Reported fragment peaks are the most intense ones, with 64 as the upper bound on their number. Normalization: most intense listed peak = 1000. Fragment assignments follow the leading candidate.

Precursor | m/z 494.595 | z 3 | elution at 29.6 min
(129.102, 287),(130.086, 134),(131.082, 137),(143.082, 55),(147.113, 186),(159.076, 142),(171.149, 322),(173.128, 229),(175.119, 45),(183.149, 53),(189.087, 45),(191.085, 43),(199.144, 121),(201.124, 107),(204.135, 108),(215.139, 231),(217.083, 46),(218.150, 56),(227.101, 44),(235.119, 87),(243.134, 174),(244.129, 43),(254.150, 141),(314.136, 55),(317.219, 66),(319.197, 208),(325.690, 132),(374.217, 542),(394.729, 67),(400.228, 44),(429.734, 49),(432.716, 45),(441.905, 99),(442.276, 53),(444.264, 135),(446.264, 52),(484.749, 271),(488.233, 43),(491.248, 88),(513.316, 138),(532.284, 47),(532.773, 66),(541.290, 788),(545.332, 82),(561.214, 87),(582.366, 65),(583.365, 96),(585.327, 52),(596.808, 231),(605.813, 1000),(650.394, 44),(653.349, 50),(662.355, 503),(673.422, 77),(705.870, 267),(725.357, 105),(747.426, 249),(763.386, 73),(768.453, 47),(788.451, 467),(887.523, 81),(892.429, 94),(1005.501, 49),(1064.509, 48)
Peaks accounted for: {"y11^2": 605.813, "y10^2": 541.290, "y12^2": 662.355, "y1-H2O": 129.102, "y9^2": 484.749, "y13^2": 705.870, "y11-H2O^2": 596.808, "int. LE-CO": 215.139, "y3": 319.197, "y1": 147.113, "int. LE": 243.134, "b2": 159.076, "b3-H2O": 254.150, "a2": 131.082, "y1-NH3": 130.086, "y2-NH3": 201.124, "y7": 725.357, "y12^3": 441.905, "y5": 491.248, "int. PH": 235.119, "y10-NH3^2": 532.773, "y2": 218.150, "y12-H2O^2": 653.349, "y10-H2O^2": 532.284, "int. DT": 217.083, "int. DT-CO": 189.087, "y8-NH3^2": 432.716}
Peptide: ASLELSRPHGDTAK (almost certain, 99%)
Elemental formula: C62H104N20O22 | Calculated monoisotopic mass: 1480.7634 Da | Source protein: Gamma-glutamyl hydrolase (GGH, Q92820) | Position in protein: 19-32 | Measured neutral mass: 1480.763 Da

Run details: Sample: Homo sapiens. Fragmentation = HCD.